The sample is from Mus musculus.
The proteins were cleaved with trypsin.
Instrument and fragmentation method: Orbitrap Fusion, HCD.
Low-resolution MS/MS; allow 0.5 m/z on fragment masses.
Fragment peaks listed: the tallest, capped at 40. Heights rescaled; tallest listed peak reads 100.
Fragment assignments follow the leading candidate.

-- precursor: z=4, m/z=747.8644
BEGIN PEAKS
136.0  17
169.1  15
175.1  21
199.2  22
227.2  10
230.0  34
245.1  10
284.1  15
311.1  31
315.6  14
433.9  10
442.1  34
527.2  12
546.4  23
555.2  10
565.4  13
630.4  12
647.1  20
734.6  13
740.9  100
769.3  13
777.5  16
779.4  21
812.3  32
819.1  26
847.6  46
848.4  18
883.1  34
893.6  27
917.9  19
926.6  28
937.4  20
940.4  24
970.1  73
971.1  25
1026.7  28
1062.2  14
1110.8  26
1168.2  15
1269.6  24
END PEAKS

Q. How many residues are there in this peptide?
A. The peptide is 27 residues long.

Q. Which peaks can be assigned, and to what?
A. 175.1 is y1 | 630.4 is y5 | 315.6 is y5^2 | 819.1 is y14^2 | 546.4 is y14^3 | 847.6 is y15^2 | 565.4 is y15^3 | 883.1 is y16^2 | 926.6 is y17^2 | 970.1 is y18^2 | 647.1 is y18^3 | 1026.7 is y19^2 | 1062.2 is y20^2 | 1110.8 is y21^2 | 740.9 is y21^3 | 1168.2 is y22^2 | 812.3 is y23^3 | 893.6 is y25^3 | 311.1 is b2 | 442.1 is b3 | 555.2 is b4 | 769.3 is b6 | 433.9 is b7^2 | 937.4 is b8 | 527.2 is a4 | 136.0 is imm(Y)

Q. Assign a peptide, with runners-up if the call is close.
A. YM(ox)MIVDPAISSAGPAGSYRPYDEGLRR
P(correct): 95%
Alternative assignments: YMM(ox)IVDPAISSAGPAGSYRPYDEGLRR (confidence 5%)